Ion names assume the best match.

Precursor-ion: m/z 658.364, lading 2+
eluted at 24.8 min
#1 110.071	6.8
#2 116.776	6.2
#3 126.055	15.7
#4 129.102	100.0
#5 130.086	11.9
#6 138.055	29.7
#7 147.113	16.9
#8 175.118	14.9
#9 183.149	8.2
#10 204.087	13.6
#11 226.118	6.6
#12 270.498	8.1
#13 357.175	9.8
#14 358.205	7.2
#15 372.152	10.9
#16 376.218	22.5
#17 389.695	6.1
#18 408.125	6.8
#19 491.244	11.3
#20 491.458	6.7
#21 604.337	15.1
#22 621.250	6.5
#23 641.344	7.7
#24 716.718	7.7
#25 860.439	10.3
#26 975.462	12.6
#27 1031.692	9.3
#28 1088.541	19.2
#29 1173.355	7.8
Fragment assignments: 129.10 y1-H2O; 376.22 y4; 1088.54 y10; 147.11 y1; 604.34 y6; 975.46 y9; 130.09 y1-NH3; 491.24 y5; 372.15 int(DQQ); 860.44 y8; 357.18 int(IDQ); 358.21 y4-H2O
Suggested sequence: KVIDQQLDAGTK - 0.99
Chemical formula: C56H98N16O20
Calculated mass: 1314.7143 Da
Bond coverage: 7 of 11
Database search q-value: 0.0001
Residues whose order the peaks leave open: K1-V2, A9-T11

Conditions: Protein cleavage by trypsin. Measured on Q Exactive (HCD).